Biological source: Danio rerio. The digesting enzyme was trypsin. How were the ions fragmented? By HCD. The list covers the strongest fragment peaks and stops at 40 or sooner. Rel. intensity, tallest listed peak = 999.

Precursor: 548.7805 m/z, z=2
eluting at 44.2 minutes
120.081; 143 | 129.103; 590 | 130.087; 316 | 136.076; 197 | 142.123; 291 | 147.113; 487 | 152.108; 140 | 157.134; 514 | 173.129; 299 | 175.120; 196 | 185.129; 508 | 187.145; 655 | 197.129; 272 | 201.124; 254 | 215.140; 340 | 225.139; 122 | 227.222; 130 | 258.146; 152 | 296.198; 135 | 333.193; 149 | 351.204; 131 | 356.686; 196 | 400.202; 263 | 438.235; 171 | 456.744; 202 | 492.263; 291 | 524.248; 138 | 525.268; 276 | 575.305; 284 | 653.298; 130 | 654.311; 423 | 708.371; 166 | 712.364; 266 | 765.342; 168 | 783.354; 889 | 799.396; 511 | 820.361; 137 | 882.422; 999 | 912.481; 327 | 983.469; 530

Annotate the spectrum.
{"120.081": "imm. F", "129.103": "y1-H2O", "130.087": "y1-NH3", "147.113": "y1", "173.129": "internal TV-CO", "187.145": "a2", "197.129": "b2-H2O", "201.124": "internal TV", "215.140": "b2", "296.198": "b3-H2O", "333.193": "y3-H2O", "351.204": "y3", "438.235": "y4", "525.268": "y5", "654.311": "y6", "765.342": "y7-H2O", "783.354": "y7", "882.422": "y8", "983.469": "y9"}

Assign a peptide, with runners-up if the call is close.
LTVEESSGFK
Confidence in the match: very strong

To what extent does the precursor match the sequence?
Taking 548.7797 as the calculated m/z, the error equals +1.5 ppm.

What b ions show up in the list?
b2.

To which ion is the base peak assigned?
The peak at m/z 882.422 belongs to y8, i.e. the last 8 residues (VEESSGFK), charge 1+.

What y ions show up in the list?
y1, y3, y4, y5, y6, y7, y8 and y9.